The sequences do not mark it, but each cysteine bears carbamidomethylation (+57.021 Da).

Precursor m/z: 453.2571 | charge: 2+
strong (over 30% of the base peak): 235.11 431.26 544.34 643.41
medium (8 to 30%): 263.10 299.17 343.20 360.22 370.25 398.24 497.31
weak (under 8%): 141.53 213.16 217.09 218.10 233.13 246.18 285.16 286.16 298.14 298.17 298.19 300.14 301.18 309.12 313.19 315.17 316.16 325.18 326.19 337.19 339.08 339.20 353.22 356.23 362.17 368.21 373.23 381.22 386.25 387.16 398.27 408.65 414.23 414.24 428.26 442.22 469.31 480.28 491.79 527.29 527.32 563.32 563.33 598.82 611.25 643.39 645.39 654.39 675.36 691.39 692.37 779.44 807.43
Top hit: DFVIANVK (very strong)
PTMs: none | Theoretical neutral mass: 904.5018 Da | Precursor mass error: -2.4 ppm | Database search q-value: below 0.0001 | Protein match: Large ribosomal subunit protein bL25 (rplY, B8GZU9) | Residues: 176-183 | Organism: Caulobacter vibrioides | Neutral mass: 904.500 Da | Order not shown by the fragments: D1-F2, V7-K8
Matched peaks: y5 = 544.34; y6 = 643.41; a2 = 235.11; y4 = 431.26; int. IAN = 299.17; b2 = 263.10; y3 = 360.22; int. VIAN = 398.24; y3-NH3 = 343.20; b3 = 362.17; int. VI = 213.16; y5-NH3 = 527.32; y2 = 246.18; y4-NH3 = 414.24

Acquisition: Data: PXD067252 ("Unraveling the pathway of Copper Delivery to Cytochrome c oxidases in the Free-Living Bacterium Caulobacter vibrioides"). The sample is from Caulobacter vibrioides NA1000. Recorded for this sample: strain: NA1000; material: whole cells. Digestion was done with trypsin. Instrument = timsTOF Pro.